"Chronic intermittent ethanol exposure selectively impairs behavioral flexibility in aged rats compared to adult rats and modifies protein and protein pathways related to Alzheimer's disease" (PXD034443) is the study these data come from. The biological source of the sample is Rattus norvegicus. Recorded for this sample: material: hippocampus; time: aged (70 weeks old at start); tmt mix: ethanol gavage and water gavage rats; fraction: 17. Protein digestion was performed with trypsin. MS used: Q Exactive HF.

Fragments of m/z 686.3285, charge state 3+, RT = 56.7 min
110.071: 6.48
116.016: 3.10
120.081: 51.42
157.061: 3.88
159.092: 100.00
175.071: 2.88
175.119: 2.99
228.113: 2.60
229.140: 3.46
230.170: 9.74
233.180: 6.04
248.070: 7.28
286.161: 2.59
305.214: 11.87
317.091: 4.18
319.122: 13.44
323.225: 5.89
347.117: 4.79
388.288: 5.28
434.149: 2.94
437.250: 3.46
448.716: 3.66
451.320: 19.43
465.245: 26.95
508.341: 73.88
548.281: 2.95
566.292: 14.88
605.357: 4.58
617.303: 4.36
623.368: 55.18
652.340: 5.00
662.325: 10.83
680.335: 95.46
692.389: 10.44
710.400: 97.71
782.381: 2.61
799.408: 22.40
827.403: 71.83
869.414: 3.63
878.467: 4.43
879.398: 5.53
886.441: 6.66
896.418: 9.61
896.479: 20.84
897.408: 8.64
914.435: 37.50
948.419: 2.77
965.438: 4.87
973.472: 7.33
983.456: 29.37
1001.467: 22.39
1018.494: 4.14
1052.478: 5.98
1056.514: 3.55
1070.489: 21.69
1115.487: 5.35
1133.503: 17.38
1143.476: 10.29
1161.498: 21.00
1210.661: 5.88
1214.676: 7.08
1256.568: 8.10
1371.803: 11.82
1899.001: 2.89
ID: (tmtpro)-C(cam)TNFSSC(cam)WSDGK(tmtpro)
Reliability: confident, 99%
Alternative assignments: none
Elemental formula: C75[13C]14H135N19[15N]4O28S2
Theoretical neutral mass: 2055.9639 Da
Bond coverage: 11 of 11
Source protein: Microtubule-actin cross-linking factor 1 (Macf1, D3ZHV2)
Protein positions: 216-227
Order not shown by the fragments: none
Marked peaks:
imm. F: 120.081
int. SS-H2O: 157.061
imm. W: 159.092
int. SS: 175.071
int. SC(cam): 248.070
tag ion: 305.214
int. C(cam)W-CO: 319.122
int. C(cam)W: 347.117
int. SC(cam)W: 434.149
a1: 437.250
y1: 451.320
b1: 465.245
y2: 508.341
b2-H2O: 548.281
b2: 566.292
y3-H2O: 605.357
y3: 623.368
a3: 652.340
b3-H2O: 662.325
b3: 680.335
y4-H2O: 692.389
y4: 710.400
a4: 799.408
b4: 827.403
y5-H2O: 878.467
a5: 886.441
b5-H2O: 896.418
y5: 896.479
b5-NH3: 897.408
b5: 914.435
a6: 973.472
b6-H2O: 983.456
b6: 1001.467
y6: 1056.514
a7: 1133.503
b7: 1161.498